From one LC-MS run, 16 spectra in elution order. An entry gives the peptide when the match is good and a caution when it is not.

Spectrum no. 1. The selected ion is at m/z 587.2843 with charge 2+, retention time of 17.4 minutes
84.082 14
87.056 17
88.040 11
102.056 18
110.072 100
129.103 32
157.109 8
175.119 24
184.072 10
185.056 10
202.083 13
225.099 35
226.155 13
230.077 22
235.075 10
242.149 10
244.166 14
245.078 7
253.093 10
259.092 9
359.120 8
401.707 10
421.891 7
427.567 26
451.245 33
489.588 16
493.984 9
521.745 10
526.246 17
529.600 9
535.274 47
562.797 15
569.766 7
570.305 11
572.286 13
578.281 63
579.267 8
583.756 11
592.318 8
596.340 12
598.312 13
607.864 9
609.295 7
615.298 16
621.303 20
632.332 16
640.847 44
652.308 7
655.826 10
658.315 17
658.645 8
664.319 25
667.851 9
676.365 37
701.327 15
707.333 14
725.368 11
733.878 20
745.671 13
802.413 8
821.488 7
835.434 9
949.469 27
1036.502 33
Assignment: HSNTNTGLSSR, probability 0.75
Neutral mass: 1172.554 Da
Peak assignments: Imm-N 87.056; Imm-H 110.072; y_1-H2O 157.109; y_1 175.119; b_2 225.099; prec-H2O^2+ 578.281; y_8 835.434; y_9 949.469; y_10 1036.502

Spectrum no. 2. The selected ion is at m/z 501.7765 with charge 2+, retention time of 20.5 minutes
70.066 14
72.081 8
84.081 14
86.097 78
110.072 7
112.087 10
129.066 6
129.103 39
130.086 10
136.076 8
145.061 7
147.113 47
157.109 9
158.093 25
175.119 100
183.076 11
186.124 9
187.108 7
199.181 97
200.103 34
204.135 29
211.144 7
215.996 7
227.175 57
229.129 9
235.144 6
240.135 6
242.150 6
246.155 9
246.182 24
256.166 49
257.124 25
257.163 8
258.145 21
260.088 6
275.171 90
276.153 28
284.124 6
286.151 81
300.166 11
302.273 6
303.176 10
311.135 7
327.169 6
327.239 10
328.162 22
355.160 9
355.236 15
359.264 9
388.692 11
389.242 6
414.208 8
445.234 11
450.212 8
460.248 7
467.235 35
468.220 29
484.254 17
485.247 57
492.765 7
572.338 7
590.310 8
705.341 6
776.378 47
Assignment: LLADGKEEK, probability 0.90
Modified residues: none
Precursor mass error: -0.9 ppm
From protein: IST1 homolog (Esi_0031_0081, D8LKW4)
Organism: Ectocarpus siliculosus
Neutral mass: 1001.538 Da
Order not shown by the fragments: G5-E7
Peak assignments: Imm-K-NH3 84.081; Imm-L/I 86.097; y_1-H2O 129.103; y_1-NH3 130.086; y_1 147.113; a_2 199.181; b_2 227.175; y_2-H2O 258.145; y_2 276.153; y_7^2+ 388.692; y_8^2+ 445.234; y_5 590.310; y_6 705.341; y_7 776.378

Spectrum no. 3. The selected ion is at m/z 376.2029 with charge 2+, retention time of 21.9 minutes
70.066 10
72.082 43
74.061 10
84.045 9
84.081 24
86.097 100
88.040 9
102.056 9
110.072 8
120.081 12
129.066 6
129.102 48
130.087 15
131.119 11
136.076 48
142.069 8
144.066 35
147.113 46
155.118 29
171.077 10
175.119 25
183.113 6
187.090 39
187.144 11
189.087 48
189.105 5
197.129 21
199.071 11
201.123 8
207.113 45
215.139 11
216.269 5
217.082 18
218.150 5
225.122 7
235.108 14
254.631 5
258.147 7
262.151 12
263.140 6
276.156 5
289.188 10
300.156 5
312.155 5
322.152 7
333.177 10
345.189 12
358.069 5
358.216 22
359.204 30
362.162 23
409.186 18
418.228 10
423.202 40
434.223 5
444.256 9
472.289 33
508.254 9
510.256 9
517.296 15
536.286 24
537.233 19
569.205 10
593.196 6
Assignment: AYVEAAK, probability 0.80
Neutral mass: 750.391 Da
Peak assignments: Imm-V 72.082; Imm-E-H2O 84.045; Imm-K-NH3 84.081; Imm-E 102.056; y_1-H2O 129.102; y_1-NH3 130.087; Imm-Y 136.076; y_1 147.113; y_2-NH3 201.123; a_2 207.113; y_2 218.150; b_2 235.108; y_3 289.188; internal-VEA 300.156; y_4 418.228; y_5 517.296

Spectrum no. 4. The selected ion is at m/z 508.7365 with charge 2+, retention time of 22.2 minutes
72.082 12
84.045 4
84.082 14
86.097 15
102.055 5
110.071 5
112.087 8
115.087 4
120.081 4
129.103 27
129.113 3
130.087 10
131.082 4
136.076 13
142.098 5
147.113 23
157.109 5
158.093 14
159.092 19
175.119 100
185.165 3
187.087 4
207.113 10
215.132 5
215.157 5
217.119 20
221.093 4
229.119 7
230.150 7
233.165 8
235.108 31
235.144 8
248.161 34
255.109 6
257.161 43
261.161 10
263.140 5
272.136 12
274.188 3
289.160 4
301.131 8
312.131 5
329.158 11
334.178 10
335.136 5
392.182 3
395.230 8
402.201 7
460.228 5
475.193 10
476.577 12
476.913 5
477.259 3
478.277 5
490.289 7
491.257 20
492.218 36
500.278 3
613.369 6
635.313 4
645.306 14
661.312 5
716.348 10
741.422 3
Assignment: GGWAGQGNNR, probability 0.70
Neutral mass: 1015.458 Da
Peak assignments: Imm-Q-NH3 84.045; Imm-R-NH3 112.087; Imm-R 129.113; y_1-H2O 157.109; y_1-NH3 158.093; Imm-W 159.092; y_1 175.119; y_2-NH3 272.136; y_2 289.160; b_3 301.131; y_4 460.228; y_6 645.306; y_7 716.348

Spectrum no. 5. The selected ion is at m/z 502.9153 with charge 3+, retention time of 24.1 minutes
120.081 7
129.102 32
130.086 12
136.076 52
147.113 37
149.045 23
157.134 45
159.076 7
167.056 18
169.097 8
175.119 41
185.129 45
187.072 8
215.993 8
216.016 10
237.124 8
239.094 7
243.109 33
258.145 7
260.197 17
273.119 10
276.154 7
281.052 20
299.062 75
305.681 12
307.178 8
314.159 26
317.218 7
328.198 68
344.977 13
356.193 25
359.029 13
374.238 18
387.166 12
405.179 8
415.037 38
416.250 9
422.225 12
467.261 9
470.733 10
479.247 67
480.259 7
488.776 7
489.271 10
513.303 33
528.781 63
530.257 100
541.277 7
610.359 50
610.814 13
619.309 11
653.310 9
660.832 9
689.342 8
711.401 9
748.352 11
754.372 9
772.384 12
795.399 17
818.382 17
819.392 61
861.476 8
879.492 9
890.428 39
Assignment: EGTYVNTEGRPQR, probability 0.85
Modified residues: none
Precursor mass error: +1.2 ppm
From protein: ND11 homolog, NADH dehydrogenase (Ubiquinone) subunit 11 (ND11, D8LJZ5)
Organism: Ectocarpus siliculosus
Neutral mass: 1505.724 Da
Order not shown by the fragments: T3-Y4, T7-E8, G9-Q12
Peak assignments: Imm-Y 136.076; a_2 159.076; y_1 175.119; b_2 187.072; y_5^2+ 307.178; y_7^2+ 422.225; y_8-NH3^2+ 470.733; y_8^2+ 479.247; y_9^2+ 528.781; y_11^2+ 660.832; y_12^2+ 689.342

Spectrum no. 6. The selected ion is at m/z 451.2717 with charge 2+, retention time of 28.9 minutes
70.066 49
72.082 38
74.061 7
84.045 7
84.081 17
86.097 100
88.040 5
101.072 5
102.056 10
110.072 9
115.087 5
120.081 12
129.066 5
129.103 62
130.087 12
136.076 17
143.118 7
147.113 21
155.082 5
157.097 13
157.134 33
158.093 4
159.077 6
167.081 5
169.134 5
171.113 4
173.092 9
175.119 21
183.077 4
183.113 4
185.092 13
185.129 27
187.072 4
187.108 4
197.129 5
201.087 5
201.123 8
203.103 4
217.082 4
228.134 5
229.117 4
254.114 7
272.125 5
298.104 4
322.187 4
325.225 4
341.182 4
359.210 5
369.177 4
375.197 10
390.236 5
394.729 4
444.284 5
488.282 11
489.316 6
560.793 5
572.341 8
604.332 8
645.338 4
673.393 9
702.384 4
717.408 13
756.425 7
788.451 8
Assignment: IALDVKDK, probability 0.75
Neutral mass: 900.529 Da
Peak assignments: Imm-V 72.082; Imm-K-NH3 84.081; Imm-L/I 86.097; Imm-D 88.040; y_1-H2O 129.103; y_1-NH3 130.087; y_1 147.113; a_2 157.134; b_2 185.129; y_6^2+ 359.210; y_3 390.236; y_7^2+ 394.729; y_5 604.332; y_6 717.408; y_7 788.451

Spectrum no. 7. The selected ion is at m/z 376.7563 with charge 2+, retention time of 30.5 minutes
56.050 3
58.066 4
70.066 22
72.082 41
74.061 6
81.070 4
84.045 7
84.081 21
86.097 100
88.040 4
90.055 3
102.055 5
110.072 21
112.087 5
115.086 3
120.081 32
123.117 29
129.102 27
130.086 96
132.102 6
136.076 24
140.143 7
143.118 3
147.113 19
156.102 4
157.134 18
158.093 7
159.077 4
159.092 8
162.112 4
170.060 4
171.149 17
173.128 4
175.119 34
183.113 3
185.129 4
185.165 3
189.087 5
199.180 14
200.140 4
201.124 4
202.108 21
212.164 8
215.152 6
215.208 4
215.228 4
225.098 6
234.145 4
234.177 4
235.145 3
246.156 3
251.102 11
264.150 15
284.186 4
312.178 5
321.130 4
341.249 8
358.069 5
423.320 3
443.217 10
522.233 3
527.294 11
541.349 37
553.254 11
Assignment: unidentified
Neutral mass: 751.498 Da

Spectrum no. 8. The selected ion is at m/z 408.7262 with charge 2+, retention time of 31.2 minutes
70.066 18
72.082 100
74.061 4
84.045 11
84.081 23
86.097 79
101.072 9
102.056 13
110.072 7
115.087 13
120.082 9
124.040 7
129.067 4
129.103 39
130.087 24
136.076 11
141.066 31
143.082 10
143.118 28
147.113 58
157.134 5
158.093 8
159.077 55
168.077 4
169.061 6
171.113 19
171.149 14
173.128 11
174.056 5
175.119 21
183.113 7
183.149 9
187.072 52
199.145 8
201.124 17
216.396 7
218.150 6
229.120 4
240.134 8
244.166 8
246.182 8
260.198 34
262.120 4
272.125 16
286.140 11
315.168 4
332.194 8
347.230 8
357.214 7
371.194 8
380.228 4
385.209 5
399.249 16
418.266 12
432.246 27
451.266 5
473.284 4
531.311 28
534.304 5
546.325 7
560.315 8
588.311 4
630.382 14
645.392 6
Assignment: GEVVGDLK, probability 0.75
Neutral mass: 815.438 Da
Peak assignments: Imm-V 72.082; Imm-E-H2O 84.045; Imm-K-NH3 84.081; Imm-L/I 86.097; Imm-E 102.056; y_1-H2O 129.103; y_1-NH3 130.087; y_1 147.113; a_2 159.077; b_2-H2O 169.061; internal-VV-CO 171.149; b_2 187.072; internal-VV 199.145; internal-EV-CO 201.124; internal-EV 229.120; y_2 260.198; internal-VGD 272.125; b_3 286.140; y_3-H2O 357.214; internal-VVGD 371.194; b_4 385.209; y_4 432.246; y_5 531.311; y_6 630.382

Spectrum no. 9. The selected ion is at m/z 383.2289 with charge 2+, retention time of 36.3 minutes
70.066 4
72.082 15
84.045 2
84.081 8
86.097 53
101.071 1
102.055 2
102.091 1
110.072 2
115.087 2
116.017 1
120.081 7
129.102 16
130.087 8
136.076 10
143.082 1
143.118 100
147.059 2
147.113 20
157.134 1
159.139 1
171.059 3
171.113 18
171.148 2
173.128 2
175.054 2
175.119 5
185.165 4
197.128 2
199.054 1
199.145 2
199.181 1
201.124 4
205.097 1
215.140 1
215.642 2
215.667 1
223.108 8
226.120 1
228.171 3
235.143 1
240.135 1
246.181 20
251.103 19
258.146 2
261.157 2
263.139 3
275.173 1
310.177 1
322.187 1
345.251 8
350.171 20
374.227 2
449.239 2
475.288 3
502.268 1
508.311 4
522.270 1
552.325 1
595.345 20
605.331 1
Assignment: GLSYVVK, probability 0.75
Neutral mass: 764.443 Da
Peak assignments: Imm-V 72.082; Imm-K-NH3 84.081; Imm-L/I 86.097; y_1-H2O 129.102; y_1-NH3 130.087; Imm-Y 136.076; a_2 143.118; y_1 147.113; b_2 171.113; internal-VV-CO 171.148; internal-LS-CO 173.128; internal-VV 199.145; internal-LS 201.124; internal-SY-CO 223.108; y_2-H2O 228.171; internal-YV-CO 235.143; b_3-H2O 240.135; y_2 246.181; internal-SY 251.103; b_3 258.146; internal-YV 263.139; y_3 345.251; internal-SYV 350.171; prec-H2O^2+ 374.227; internal-SYVV 449.239; b_5-H2O 502.268; y_4 508.311; y_5 595.345

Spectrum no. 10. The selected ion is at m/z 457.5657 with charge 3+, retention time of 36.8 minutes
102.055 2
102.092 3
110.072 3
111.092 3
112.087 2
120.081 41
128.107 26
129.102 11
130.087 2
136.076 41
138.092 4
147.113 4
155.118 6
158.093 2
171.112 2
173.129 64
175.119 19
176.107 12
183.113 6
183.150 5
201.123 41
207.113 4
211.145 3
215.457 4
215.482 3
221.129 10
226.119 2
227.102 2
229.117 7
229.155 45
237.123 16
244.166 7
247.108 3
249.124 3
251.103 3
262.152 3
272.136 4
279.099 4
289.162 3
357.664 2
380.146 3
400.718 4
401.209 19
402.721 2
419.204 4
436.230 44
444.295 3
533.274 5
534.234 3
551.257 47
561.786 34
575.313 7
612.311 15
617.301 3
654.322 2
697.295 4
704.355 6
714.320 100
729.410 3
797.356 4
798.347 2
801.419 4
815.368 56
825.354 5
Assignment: FTGGGFSSGELRR, probability 0.85
Modified residues: none
Precursor mass error: +1.0 ppm
From protein: ENTH domain-containing protein (Esi_0174_0027, D8LGM3)
Organism: Ectocarpus siliculosus
Neutral mass: 1369.675 Da
Order not shown by the fragments: G4-F6, S7-G9, E10-R12
Peak assignments: Imm-E 102.055; Imm-R-NH3 112.087; Imm-F 120.081; y_1-NH3 158.093; y_1 175.119; a_2 221.129; b_2 249.124; y_7^2+ 402.721; y_10^2+ 533.274; y_11^2+ 561.786; y_12^2+ 612.311; b_9 798.347
Probably mixed in: VTYDFNR (2+), giving b_2 201.123; y_2 289.162; y_3 436.230; y_4 551.257; y_5 714.320; y_6 815.368

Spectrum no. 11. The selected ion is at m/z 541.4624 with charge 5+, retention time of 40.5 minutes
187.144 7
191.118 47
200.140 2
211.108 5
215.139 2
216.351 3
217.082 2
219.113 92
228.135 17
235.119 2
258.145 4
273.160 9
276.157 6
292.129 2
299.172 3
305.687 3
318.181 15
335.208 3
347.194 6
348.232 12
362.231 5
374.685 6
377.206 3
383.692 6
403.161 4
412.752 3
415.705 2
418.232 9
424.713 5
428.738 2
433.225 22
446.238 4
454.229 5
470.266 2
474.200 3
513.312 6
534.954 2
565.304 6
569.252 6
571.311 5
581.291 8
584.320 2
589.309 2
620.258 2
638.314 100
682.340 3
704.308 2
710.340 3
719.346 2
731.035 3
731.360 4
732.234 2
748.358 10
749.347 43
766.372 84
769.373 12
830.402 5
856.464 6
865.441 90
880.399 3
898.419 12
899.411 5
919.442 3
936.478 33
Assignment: unidentified
Neutral mass: 2702.276 Da
Some peaks fit a peptide that may have been co-isolated: FAVQGYAAEK (2+), giving b_2 219.113; y_2 276.157; b_3 318.181; y_3 347.194; y_4 418.232; b_4 446.238; y_5 581.291; y_6 638.314; y_7 766.372; y_8 865.441; y_9 936.478

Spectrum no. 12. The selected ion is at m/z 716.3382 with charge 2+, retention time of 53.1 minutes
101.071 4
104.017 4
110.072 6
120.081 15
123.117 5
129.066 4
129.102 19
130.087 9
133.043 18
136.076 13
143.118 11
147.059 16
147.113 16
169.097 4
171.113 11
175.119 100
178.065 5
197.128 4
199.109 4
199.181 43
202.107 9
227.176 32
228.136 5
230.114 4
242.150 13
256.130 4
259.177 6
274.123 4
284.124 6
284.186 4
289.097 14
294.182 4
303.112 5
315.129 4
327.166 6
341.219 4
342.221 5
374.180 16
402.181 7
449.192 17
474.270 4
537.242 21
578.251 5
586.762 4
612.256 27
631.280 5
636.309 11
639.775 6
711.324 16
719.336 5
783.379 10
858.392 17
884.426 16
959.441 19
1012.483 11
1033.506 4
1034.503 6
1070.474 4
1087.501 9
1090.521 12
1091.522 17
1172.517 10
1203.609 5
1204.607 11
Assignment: none found
Neutral mass: 1430.662 Da

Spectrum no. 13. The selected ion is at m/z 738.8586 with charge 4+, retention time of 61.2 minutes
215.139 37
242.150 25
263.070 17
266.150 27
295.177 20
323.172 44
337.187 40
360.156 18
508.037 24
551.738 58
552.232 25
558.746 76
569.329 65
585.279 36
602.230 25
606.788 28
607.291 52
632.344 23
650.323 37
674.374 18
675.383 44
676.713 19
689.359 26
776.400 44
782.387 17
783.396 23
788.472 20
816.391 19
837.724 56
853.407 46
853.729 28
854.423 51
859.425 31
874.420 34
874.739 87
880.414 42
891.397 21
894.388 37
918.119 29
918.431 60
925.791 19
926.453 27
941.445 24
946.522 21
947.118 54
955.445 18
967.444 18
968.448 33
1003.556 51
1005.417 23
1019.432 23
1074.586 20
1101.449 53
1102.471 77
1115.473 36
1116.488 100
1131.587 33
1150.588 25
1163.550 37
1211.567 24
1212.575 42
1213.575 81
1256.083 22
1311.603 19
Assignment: ISIQNASSLEKDEVERM[+15.9949]INEAEESSK, probability 0.70
Neutral mass: 2951.405 Da
Peak assignments: b_8-H2O 783.396; y_22^3+ 837.724; y_23^3+ 880.414; y_15^2+ 891.397; y_24^3+ 918.119; y_25^3+ 947.118; y_16^2+ 955.445; y_20^2+ 1163.550; y_22^2+ 1256.083; y_23-NH3^2+ 1311.603

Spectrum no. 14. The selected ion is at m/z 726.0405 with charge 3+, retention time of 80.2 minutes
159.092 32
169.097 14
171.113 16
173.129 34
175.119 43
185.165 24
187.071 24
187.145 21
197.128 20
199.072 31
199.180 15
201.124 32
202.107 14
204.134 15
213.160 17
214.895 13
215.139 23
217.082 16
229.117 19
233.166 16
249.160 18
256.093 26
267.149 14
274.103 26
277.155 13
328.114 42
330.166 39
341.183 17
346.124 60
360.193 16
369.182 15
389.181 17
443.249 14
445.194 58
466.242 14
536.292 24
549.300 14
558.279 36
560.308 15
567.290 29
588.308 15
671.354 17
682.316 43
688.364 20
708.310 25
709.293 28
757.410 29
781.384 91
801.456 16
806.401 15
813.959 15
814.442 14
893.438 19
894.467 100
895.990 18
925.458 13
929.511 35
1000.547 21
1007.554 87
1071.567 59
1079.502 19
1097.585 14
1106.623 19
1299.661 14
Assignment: FFFNHLSWPAGALQEQVGK, probability 0.90
Modified residues: none
Precursor mass error: +4.4 ppm
From protein: Uncharacterized protein (Esi_0376_0023, D7FZK6)
Organism: Ectocarpus siliculosus
Neutral mass: 2175.100 Da
Order not shown by the fragments: F1-L6, G11-A12, E15-V17, G18-K19
Peak assignments: Imm-W 159.092; y_2 204.134; a_2 267.149; y_11^2+ 549.300; y_5 560.308; y_6 688.364; y_7 801.456; b_6 806.401; b_7 893.438; y_9 929.511; y_10 1000.547; b_8 1079.502; y_11 1097.585

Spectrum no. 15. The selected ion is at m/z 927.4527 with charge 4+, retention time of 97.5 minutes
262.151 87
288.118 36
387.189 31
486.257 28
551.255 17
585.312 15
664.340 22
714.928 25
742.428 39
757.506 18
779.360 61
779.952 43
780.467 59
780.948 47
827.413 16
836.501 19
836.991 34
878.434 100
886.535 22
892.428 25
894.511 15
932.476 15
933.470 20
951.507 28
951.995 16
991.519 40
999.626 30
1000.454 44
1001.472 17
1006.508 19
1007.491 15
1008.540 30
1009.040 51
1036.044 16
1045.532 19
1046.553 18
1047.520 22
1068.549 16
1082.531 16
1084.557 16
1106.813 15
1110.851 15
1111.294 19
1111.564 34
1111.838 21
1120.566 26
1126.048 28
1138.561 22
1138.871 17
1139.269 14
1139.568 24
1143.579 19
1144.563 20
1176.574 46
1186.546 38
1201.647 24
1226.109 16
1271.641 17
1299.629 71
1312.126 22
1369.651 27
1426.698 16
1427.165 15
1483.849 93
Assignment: none found
Neutral mass: 3705.782 Da

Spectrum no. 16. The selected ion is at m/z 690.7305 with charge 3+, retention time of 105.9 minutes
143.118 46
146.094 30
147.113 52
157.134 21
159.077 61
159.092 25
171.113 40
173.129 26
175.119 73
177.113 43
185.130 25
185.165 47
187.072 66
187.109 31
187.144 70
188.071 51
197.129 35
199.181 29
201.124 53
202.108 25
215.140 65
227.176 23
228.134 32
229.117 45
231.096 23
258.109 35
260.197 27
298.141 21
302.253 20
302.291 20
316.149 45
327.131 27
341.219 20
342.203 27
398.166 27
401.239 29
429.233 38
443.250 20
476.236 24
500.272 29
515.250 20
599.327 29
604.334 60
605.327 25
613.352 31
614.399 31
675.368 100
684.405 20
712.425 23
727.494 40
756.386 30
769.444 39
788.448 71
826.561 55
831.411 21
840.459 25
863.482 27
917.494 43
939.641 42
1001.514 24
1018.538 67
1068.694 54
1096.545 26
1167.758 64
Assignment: LSDLIAVGLGLTELASQEIK, probability 0.99
Modified residues: none
Precursor mass error: +3.7 ppm
From protein: inositol-phosphate phosphatase (Esi_0006_0139, D8LQJ2)
Organism: Ectocarpus siliculosus
Neutral mass: 2069.170 Da
Order not shown by the fragments: L1-S2, I5-A6, L9-L11, S16-E18
Peak assignments: y_1 147.113; a_2 173.129; b_2 201.124; internal-AVG 228.134; y_2 260.197; b_3-H2O 298.141; b_3 316.149; internal-IAVG 341.219; internal-DLI 342.203; a_4 401.239; b_4 429.233; y_4-NH3 500.272; y_5 604.334; b_6 613.352; y_6 675.368; b_7 712.425; b_8 769.444; y_7 788.448; y_8 917.494; y_9-NH3 1001.514; y_9 1018.538

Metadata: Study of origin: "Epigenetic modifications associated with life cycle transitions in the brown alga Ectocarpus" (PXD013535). organism=Ectocarpus siliculosus. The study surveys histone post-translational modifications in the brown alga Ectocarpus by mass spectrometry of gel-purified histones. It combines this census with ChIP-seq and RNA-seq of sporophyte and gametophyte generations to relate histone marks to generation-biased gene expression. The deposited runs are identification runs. Sample details: strain: Ec32; material: histones from isolated nuclei; extract: acid-extracted histones, SDS-PAGE gel band, protease digest. Digestion of the proteins employed trypsin. The peptide ions were fragmented by HCD; the mass spectrometer was Q Exactive HF-X.